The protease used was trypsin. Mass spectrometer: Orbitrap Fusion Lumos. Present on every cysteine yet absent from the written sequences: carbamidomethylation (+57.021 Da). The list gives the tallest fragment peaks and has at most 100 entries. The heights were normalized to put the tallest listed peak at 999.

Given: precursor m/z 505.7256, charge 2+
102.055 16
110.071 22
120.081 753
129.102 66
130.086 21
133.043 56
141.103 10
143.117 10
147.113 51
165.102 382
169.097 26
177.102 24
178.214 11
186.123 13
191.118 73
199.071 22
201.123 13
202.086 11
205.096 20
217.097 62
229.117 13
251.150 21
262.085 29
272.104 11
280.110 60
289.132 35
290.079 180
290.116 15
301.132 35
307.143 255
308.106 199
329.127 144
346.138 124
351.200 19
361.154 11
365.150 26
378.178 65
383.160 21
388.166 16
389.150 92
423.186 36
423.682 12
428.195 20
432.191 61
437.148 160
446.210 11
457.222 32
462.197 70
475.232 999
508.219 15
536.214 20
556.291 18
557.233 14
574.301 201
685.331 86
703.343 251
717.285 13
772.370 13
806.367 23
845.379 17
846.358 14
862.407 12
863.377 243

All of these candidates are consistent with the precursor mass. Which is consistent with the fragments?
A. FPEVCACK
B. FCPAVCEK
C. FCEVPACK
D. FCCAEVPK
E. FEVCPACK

Candidate C. b and y ions matched to peaks: 5 for A, 5 for B, 11 for C, 5 for D and 7 for E.

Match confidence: 99%
Peak annotations: y1 at 147.113 | y2 at 307.143 | y3 at 378.178 | y4 at 475.232 | y5 at 574.301 | y6 at 703.343 | y7 at 863.377 | y7^2+ at 432.191 | b2 at 308.106 | b3 at 437.148 | b4 at 536.214 | y1-H2O at 129.102 | y1-NH3 at 130.086 | y2-H2O at 289.132 | y2-NH3 at 290.116 | y3-NH3 at 361.154 | y4-H2O at 457.222 | y6-H2O at 685.331 | y7-H2O^2+ at 423.186 | y7-NH3^2+ at 423.682 | a2 at 280.110 | a4 at 508.219 | internal PA-CO at 141.103 | internal PA at 169.097 | internal EV-CO at 201.123 | internal EV at 229.117 | internal CE-CO at 262.085 | internal CE at 290.079 | internal PAC at 329.127 | internal CEV at 389.150 | internal VPAC at 428.195 | Imm-E at 102.055 | Imm-F at 120.081 | Imm-C(cam) at 133.043